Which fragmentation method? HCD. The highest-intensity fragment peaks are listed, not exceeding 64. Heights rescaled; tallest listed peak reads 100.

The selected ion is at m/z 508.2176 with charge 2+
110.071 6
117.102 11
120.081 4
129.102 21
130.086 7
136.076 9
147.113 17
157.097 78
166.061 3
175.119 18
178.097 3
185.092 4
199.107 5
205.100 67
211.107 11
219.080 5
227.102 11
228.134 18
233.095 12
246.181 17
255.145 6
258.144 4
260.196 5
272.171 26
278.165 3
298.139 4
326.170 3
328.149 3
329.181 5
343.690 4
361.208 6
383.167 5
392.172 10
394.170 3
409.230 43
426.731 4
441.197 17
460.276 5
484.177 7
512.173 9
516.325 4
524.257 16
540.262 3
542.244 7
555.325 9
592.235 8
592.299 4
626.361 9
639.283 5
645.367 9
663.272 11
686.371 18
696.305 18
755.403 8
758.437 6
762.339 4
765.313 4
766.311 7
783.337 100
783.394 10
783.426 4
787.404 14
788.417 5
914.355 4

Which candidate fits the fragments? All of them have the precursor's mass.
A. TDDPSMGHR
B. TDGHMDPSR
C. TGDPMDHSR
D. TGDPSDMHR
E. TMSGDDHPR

Option E. Looking at matched b and y ions, we get 1 for A, 1 for B, 1 for C, 1 for D and 9 for E.

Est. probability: 0.99
Assignments:
783.337,y7
205.100,a2
409.230,y3
272.171,y2
175.119,y1
696.305,y6
524.257,y4
233.095,b2
392.172,y7²⁺
766.311,y7-NH3
255.145,y2-NH3
110.071,imm. H
383.167,y7-H2O²⁺
219.080,MS internal
639.283,y5